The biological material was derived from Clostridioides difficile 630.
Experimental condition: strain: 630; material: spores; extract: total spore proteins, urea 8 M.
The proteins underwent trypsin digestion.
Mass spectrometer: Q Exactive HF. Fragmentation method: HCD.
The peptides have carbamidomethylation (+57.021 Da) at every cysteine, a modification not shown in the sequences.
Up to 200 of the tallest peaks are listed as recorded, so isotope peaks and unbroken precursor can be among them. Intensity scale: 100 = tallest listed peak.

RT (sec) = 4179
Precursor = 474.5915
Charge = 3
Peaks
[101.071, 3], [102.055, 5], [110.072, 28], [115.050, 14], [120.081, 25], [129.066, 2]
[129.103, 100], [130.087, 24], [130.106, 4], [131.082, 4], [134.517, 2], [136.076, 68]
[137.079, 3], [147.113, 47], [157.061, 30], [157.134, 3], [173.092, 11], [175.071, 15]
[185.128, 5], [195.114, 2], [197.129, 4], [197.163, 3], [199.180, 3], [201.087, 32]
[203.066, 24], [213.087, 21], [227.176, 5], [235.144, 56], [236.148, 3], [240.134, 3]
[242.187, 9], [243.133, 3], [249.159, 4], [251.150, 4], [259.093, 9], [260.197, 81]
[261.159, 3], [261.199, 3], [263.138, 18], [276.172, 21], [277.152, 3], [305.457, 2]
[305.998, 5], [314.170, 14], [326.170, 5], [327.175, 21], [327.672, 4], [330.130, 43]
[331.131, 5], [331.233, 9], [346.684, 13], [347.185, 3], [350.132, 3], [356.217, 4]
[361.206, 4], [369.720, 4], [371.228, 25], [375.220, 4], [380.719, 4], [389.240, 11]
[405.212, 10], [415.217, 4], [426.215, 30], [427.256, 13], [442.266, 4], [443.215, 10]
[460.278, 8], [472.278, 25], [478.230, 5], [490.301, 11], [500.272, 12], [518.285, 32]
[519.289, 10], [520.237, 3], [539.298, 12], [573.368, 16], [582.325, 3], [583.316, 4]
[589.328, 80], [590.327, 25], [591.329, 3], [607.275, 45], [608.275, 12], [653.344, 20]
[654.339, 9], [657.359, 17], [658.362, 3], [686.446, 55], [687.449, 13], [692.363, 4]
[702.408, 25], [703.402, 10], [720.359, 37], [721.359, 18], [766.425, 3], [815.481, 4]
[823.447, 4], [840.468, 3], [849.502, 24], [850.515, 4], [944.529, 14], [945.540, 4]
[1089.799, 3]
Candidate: SDFKEILAEEIK - 0.90
PTMs: none; Molecular formula: C64H104N14O22; Mass error: +5.4 ppm; Explained intensity: 52%; Backbone bonds with an ion: 10 of 11; Neutral mass: 1420.753 Da; Residues the ladder does not order: S1-D2
Peak annotations: y1 at 147.113; y2 at 260.197; y3 at 389.240; y4 at 518.285; y5 at 589.328; y6 at 702.408; y7 at 815.481; y8 at 944.529; b2 at 203.066; b3 at 350.132; b4 at 478.230; b5 at 607.275; b6 at 720.359; y1-H2O at 129.103; y1-NH3 at 130.087; y2-H2O at 242.187; y3-H2O at 371.228; y4-H2O at 500.272; a2 at 175.071; a6 at 692.363; int LAE at 314.170; int AEE at 330.130; int EIL at 356.217; int FKE at 405.212; int EILA at 427.256; int LAEE at 443.215; int DFKE at 520.237; E immonium at 102.055; F immonium at 120.081; y1-H2O iso1 at 130.106; y2 iso1 at 261.199; int AEE iso1 at 331.131; y4 iso1 at 519.289; y5 iso1 at 590.327; y5 iso2 at 591.329; b5 iso1 at 608.275; b6 iso1 at 721.359; y8 iso1 at 945.540